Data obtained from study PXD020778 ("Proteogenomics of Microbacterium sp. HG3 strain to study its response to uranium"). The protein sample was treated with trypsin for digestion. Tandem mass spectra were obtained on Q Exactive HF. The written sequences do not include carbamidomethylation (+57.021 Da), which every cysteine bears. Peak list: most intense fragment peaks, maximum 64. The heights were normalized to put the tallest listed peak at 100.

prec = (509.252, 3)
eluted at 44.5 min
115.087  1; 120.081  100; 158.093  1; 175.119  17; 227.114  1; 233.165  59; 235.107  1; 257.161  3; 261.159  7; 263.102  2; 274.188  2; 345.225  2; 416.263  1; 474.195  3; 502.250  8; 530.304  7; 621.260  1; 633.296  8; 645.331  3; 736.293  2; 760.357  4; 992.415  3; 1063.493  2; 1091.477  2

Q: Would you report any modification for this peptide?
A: No, nothing to report.

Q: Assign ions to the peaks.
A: 120.081: immonium F, 158.093: y1-17, 175.119: y1, 233.165: a2, 235.107: int FD-28, 257.161: y2-17, 261.159: b2, 263.102: int FD, 274.188: y2, 345.225: y3, 416.263: y4, 474.195: int DSRD, 502.250: y9^2, 530.304: y5, 633.296: y11^2, 645.331: y6, 760.357: y7

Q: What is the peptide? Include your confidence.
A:
1. FIFDSRDDNAAVR [99%]

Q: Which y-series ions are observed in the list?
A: y1, y2, y3, y4, y5, y6, y7, y9 and y11.

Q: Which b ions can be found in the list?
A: b2.